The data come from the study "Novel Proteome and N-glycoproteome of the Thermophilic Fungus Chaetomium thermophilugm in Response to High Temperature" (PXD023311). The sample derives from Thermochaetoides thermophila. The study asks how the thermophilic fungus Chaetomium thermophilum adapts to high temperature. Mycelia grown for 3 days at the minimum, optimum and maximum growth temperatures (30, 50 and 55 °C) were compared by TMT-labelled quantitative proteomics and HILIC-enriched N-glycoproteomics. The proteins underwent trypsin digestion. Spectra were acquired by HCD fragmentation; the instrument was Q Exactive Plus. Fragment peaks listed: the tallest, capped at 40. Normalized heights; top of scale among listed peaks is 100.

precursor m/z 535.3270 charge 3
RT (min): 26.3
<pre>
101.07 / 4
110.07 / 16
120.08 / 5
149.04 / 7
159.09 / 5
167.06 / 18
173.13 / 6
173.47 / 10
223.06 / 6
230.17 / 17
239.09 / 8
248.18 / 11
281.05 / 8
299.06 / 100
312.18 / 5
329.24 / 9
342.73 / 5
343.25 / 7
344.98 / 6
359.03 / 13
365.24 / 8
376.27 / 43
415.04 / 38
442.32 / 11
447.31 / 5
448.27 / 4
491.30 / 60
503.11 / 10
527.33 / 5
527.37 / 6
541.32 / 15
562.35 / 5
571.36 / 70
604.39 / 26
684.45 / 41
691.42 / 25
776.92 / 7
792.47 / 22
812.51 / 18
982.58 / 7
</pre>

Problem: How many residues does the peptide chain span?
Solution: Length: 10 residues.

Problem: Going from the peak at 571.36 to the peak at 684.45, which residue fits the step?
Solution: The step is 113.09; leucine or isoleucine (L/I) has residue mass 113.08 and matches it.

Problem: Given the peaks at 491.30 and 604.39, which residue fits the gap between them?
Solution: Gap of 113.09 observed, consistent with residue mass 113.08 for leucine or isoleucine (L/I).

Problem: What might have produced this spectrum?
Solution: [TMT6plex]-LVELQTSLDK[TMT6plex] [99%]

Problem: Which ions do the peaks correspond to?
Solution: 376.27: y1, 491.30: y2, 604.39: y3, 691.42: y4, 792.47: y5, 343.25: b1, 442.32: b2, 571.36: b3, 684.45: b4, 812.51: b5, 982.58: b7-H2O, 101.07: imm. Q, 230.17: cleaved tag